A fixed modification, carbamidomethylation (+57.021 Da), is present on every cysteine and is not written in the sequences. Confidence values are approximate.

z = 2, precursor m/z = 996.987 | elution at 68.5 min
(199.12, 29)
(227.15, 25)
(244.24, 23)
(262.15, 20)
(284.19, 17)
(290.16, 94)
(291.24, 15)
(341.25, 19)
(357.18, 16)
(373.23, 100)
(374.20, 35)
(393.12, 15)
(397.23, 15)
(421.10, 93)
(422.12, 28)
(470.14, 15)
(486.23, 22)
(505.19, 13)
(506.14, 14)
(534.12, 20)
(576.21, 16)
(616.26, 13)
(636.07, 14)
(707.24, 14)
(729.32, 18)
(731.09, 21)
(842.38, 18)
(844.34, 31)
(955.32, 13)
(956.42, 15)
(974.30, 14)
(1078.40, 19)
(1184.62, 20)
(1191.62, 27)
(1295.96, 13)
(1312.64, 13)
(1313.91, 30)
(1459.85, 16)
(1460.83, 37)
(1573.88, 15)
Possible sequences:
1. CEMLFEDLLLNEIPEK, 99%
Modified residues: only the fixed ones
Elemental formula: C88H141N19O29S2
Share of listed intensity explained: 50%
Bonds covered: 8 of 15
From protein: Protein odr-4 homolog (ODR4, Q5SWX8)
Taxon: Homo sapiens
Neutral mass: 1991.959 Da
Marked peaks:
373.23: y3
486.23: y4
729.32: y6
842.38: y7
1312.64: y11
1459.85: y12
290.16: b2
421.10: b3
534.12: b4
262.15: a2
393.12: a3
506.14: a4
374.20: y3 isotope
422.12: b3 isotope

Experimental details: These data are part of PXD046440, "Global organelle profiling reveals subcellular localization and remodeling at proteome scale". Species in the dataset: Homo sapiens and Human coronavirus OC43. Experimental condition: strain: HEK293; material: cells. The proteins were cleaved with trypsin. For these measurements the instrument was Orbitrap Fusion Lumos and fragmentation was done by HCD. Fragments were measured at unit resolution, so match them within 0.5 m/z.